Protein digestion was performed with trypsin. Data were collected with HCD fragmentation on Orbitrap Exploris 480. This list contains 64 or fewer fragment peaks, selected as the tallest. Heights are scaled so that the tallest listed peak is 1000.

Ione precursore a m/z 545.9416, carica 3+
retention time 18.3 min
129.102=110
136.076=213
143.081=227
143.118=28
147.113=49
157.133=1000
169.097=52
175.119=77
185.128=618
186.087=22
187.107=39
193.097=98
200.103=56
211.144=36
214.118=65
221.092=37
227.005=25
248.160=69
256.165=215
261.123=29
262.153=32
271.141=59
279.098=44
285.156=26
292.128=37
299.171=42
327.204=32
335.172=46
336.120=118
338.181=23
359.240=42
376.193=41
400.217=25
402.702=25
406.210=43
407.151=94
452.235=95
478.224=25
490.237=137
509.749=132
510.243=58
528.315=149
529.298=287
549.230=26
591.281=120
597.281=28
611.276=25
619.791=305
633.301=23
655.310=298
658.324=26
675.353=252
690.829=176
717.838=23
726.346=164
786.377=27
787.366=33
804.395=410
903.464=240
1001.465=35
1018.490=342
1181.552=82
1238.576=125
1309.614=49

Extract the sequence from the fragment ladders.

A precursor at m/z 545.9416 with charge 3+ means a neutral mass of 1634.803 Da.

y series, read from the C-terminus, beginning at water plus a proton (19.018):
y1 175.119: +156.101 = R
y2 262.153: +87.034 = S
y3 376.193: +114.040 = N
y4 490.237: +114.044 = N
y5 675.353: +185.116 = K(+57.02)
y6 804.395: +129.042 = E
y7 903.464: +99.069 = V
y8 1018.490: +115.026 = D
y9 1181.552: +163.062 = Y
y10 1238.576: +57.024 = G
y11 1309.614: +71.038 = A
Delta (MH+ - last y): 326.20 = residues not identified by this step

b series from the N-terminal end, starting value H+ (1.007):
b2 185.128: +184.121 = a gap that fits A + L/I (order open)
b3 256.165: +71.037 = A
b4 327.204: +71.039 = A

Result: <gap 184.121>AAAGYDVEK(cam)NNSR, incomplete where a mass is shown.

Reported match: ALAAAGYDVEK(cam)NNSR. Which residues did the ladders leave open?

184.121: AL, 184.121 by calculation
Its calculated mass is 1634.801 Da, and the precursor gives 1634.803.

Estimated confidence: 90%
Peak identities: 157.133 is a2+ | 185.128 is b2+ | 804.395 is y6+ | 1018.490 is y8+ | 619.791 is y10++ | 655.310 is y11++ | 675.353 is y5+ | 903.464 is y7+ | 143.081 is int(AA) | 256.165 is b3+ | 136.076 is imm(Y) | 690.829 is y12++ | 726.346 is y13++ | 490.237 is y4+ | 509.749 is y8++ | 1238.576 is y10+ | 591.281 is y9++ | 336.120 is int(GYD) | 193.097 is int(GY-CO) | 452.235 is y7++ | 1181.552 is y9+ | 175.119 is y1+ | 214.118 is int(AAA) | 271.141 is int(AAAG) | 200.103 is int(AAG) | 1309.614 is y11+ | 279.098 is int(YD) | 376.193 is y3+ | 221.092 is int(GY) | 292.128 is int(AGY) | 1001.465 is y8-NH3+ | 787.366 is y6-NH3+ | 262.153 is y2+ | 327.204 is b4+ | 658.324 is y5-NH3+ | 611.276 is y10-NH3++ | 402.702 is y6++ | 717.838 is y13-NH3++ | 338.181 is y5++